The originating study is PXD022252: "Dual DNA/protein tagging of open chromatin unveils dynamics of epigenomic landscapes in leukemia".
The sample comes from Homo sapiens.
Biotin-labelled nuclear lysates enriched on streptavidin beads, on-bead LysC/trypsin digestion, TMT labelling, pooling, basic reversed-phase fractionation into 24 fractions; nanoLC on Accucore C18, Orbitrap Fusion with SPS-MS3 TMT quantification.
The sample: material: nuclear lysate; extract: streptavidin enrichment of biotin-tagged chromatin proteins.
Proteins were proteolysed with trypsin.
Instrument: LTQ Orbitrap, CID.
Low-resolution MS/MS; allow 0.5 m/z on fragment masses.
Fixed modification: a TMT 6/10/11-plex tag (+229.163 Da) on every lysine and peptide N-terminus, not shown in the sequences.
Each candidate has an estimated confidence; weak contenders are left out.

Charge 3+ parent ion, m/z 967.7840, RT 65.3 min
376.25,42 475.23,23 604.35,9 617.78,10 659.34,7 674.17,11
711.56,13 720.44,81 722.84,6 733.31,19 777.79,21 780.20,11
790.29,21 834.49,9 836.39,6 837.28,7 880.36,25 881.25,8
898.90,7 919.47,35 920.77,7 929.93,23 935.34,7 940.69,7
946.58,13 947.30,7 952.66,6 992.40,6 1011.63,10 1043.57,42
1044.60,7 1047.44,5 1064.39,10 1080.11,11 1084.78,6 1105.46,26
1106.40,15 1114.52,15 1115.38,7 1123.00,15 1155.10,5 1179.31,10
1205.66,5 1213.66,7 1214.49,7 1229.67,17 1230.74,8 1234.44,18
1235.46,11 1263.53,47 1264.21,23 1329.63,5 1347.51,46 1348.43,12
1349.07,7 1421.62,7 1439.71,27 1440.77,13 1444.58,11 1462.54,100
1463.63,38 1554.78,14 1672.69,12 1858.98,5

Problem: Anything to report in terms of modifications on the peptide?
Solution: Yes. To be listed: oxidation on M17.

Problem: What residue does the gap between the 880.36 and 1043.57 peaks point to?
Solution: A gap of 163.21 fits tyrosine (Y), residue mass 163.06.

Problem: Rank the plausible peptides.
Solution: EGNEMEGEELDPLDAYM(+15.99)EEVK
How sure: 99%
Not ruled out: none close

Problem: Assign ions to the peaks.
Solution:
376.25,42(y1) 475.23,23(y2) 604.35,9(y3) 617.78,10(b9++) 659.34,7(b4) 674.17,11(b10++)
711.56,13(y10-H2O++) 720.44,81(y10++) 722.84,6(b11-H2O++) 733.31,19(y4) 777.79,21(y11++) 780.20,11(b12++)
790.29,21(b5) 834.49,9(y12++) 836.39,6(?) 837.28,7(?) 880.36,25(y5) 881.25,8(y5 isotope)
898.90,7(y13++) 919.47,35(b6) 920.77,7(b15-H2O++) 929.93,23(b15++) 935.34,7(?) 940.69,7(?)
946.58,13(?) 947.30,7(?) 952.66,6(?) 992.40,6(y15++) 1011.63,10(b16++) 1043.57,42(y6)
1044.60,7(y6 isotope) 1047.44,5(y16-H2O++) 1064.39,10(?) 1080.11,11(?) 1084.78,6(b17++) 1105.46,26(b8)
1106.40,15(b8 isotope) 1114.52,15(y7) 1115.38,7(y7 isotope) 1123.00,15(?) 1155.10,5(?) 1179.31,10(?)
1205.66,5(?) 1213.66,7(?) 1214.49,7(b19++) 1229.67,17(y8) 1230.74,8(y8 isotope) 1234.44,18(b9)
1235.46,11(b9 isotope) 1263.53,47(b20++) 1264.21,23(?) 1329.63,5(b10-H2O) 1347.51,46(b10) 1348.43,12(b10 isotope)
1349.07,7(?) 1421.62,7(y10-H2O) 1439.71,27(y10) 1440.77,13(y10 isotope) 1444.58,11(b11-H2O) 1462.54,100(b11)
1463.63,38(b11 isotope) 1554.78,14(y11) 1672.69,12(b13) 1858.98,5(?)

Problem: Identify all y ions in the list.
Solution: y1, y2, y3, y4, y5, y6, y7, y8, y10, y11, y12, y13 and y15.

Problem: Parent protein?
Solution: Probable ATP-dependent RNA helicase DDX46 (DDX46, Q7L014), residues 216 to 236.

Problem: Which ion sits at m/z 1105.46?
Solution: The ion b8 gives the peak at m/z 1105.46; it corresponds to the first 8 residues (EGNEMEGE), charge 1+.

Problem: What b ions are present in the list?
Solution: b4, b5, b6, b8, b9, b10, b11, b12, b13, b15, b16, b17, b19 and b20.